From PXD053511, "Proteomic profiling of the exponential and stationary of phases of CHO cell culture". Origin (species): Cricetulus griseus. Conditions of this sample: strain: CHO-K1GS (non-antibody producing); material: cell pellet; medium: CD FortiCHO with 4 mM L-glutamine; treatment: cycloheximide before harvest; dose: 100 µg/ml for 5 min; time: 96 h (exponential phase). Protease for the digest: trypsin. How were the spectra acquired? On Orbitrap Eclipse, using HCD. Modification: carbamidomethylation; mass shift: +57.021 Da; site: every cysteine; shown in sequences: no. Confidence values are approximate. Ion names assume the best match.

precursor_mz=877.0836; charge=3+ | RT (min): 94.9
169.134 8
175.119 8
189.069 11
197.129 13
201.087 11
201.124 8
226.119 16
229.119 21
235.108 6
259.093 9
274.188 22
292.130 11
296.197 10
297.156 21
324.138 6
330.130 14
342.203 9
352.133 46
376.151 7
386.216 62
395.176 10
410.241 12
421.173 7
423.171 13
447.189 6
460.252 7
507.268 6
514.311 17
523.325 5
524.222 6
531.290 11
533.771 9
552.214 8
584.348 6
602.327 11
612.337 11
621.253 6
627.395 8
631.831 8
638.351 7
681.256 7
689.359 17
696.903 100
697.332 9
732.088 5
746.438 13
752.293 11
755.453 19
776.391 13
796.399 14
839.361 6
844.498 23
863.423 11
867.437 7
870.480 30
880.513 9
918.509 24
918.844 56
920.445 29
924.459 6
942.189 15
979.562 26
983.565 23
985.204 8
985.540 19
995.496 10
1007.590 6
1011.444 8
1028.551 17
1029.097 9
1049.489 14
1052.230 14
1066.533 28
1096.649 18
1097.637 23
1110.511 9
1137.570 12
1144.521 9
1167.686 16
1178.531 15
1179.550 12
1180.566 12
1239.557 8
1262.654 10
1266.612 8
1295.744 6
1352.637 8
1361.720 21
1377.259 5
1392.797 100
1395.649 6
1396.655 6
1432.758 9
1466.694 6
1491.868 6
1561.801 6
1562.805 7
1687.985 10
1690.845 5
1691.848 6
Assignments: 175.119 is y1 +R, 274.188 is y2 +V, 460.252 is y4 +AD, 531.290 is y5 +A, 602.327 is y6 +A, 689.359 is y7 +S, 776.391 is y8 +S, 863.423 is y9 +S, 920.445 is y10 +G, 1049.489 is y11 +E, 1178.531 is y12 +E, 1144.521 is y22++, 229.119 is b2 +EV, 342.203 is b3 +L, 1352.637 is b12, 201.124 is a2
Call: EVLPPEEAWETAVEEGSSSAAADVR - 99%
Chemical formula: C112H173N29O44
Intensity explained: 15%
Cleavages seen: 14 of 24
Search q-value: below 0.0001
Residues whose order the peaks leave open: E1-V2, P4-A12, A22-D23